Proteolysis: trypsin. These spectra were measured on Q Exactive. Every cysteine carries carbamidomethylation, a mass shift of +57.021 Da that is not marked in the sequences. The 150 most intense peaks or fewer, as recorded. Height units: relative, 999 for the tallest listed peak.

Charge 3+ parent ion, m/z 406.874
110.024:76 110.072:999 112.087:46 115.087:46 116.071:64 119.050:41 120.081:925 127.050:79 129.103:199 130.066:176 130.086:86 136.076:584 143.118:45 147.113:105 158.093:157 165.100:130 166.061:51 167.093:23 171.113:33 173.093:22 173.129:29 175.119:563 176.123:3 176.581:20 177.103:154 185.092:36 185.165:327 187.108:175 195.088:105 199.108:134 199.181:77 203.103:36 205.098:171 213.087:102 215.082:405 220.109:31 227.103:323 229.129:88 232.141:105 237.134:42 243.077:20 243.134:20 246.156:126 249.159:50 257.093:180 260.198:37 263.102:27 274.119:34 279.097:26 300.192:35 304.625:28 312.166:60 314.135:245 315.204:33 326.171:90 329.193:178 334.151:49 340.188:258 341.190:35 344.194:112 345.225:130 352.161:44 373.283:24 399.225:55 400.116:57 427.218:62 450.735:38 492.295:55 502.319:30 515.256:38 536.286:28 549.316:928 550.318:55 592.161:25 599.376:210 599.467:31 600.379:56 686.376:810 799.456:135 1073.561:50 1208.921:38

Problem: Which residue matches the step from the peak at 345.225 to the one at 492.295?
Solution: A gap of 147.070 fits phenylalanine (F), residue mass 147.068.

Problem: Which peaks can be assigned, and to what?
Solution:
mz,ion
110.072,imm. H
549.316,y5
120.081,imm. F
686.376,y6
175.119,y1
205.098,int(GF)
158.093,y1-NH3
177.103,int(GF-CO)
345.225,y3
246.156,y2
195.088,int(HG)
229.129,y2-NH3
492.295,y4
550.318,y5 isotope
112.087,imm. R-NH3
143.118,int(VA-CO)
352.161,int(DVH)
237.134,int(VH)
450.735,y8²⁺
171.113,int(VA)
263.102,int(FD)
167.093,int(HG-CO)
176.123,y1 isotope

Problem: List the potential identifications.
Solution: NGFDVHGFVAR
Probability: 99%

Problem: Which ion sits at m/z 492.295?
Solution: Identity of m/z 492.295: y4 - the last 4 residues (FVAR), charge 1+.